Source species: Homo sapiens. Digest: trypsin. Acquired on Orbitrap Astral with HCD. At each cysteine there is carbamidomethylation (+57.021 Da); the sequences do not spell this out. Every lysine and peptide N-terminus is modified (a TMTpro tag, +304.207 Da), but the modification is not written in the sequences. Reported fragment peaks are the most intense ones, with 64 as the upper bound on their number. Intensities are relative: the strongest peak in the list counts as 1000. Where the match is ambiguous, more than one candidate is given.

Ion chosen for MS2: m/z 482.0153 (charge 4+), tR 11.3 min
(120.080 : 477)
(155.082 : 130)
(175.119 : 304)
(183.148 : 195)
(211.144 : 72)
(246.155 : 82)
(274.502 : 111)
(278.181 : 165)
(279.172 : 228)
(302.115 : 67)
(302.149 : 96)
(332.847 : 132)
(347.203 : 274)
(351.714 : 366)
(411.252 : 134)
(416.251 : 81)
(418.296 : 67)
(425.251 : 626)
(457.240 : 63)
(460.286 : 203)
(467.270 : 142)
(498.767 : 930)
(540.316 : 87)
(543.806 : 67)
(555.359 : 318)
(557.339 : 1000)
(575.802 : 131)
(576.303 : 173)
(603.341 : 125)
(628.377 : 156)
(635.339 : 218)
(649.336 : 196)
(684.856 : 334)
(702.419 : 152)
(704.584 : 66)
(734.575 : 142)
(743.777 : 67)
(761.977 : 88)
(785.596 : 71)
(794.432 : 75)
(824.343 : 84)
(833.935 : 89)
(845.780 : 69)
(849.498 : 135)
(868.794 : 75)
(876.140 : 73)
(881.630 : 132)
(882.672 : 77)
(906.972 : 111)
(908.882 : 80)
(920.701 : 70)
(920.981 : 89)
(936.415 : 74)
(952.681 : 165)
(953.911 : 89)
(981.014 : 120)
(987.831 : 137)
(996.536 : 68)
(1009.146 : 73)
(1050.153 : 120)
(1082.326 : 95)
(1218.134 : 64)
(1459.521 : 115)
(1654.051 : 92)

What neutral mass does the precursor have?
The expression (m/z − 1.00728) × 4 evaluates to 1924.032 Da.

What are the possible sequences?
1) LHFFM[Oxidation]PGFAPLTAR - 0.99

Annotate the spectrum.
175.119: y1; 246.155: y2; 347.203: y3; 460.286: y4; 557.339: y5; 279.172: y5++; 628.377: y6; 418.296: b1; 555.359: b2; 278.181: b2++; 702.419: b3; 351.714: b3++; 849.498: b4; 425.251: b4++; 996.536: b5; 498.767: b5++; 575.802: b7++; 649.336: b8++; 684.856: b9++; 540.316: y5-NH3; 155.082: internal PG; 183.148: internal PL-CO; 211.144: internal PL; 302.115: internal M[Oxidation]PG; 302.149: internal PGF; 120.080: Imm-F; 576.303: b7++ isotope

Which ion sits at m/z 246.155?
mz=246.155; ion=y2; description=the last 2 residues (AR), charge 1+